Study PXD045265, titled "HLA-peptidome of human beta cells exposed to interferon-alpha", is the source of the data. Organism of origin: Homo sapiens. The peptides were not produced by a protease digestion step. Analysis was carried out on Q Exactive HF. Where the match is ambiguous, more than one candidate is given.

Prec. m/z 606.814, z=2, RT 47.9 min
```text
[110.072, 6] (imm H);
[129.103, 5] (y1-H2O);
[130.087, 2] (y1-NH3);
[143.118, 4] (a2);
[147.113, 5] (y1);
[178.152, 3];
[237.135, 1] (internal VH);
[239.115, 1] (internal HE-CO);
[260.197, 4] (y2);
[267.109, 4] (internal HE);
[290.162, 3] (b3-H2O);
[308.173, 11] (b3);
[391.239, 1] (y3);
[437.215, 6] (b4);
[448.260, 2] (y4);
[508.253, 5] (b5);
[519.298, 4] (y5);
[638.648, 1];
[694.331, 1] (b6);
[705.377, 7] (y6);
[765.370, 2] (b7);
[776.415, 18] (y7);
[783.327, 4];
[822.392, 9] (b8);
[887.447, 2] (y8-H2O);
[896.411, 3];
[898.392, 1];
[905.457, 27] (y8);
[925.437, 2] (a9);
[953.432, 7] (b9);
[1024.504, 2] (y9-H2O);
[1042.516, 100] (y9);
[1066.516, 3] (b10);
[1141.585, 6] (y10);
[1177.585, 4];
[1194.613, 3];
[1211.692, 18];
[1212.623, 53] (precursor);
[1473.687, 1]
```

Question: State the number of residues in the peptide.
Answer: 11 amino acid residues.

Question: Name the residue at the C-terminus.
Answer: It is lysine (K).

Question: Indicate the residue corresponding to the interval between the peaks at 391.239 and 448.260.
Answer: The residue matching the gap of 57.021 is glycine (G), residue mass 57.021.

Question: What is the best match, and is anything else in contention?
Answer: AVHEAWAGMLK (confidence 99%)

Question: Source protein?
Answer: Protein canopy homolog 4 (CNPY4, Q8N129), residues 15 to 25.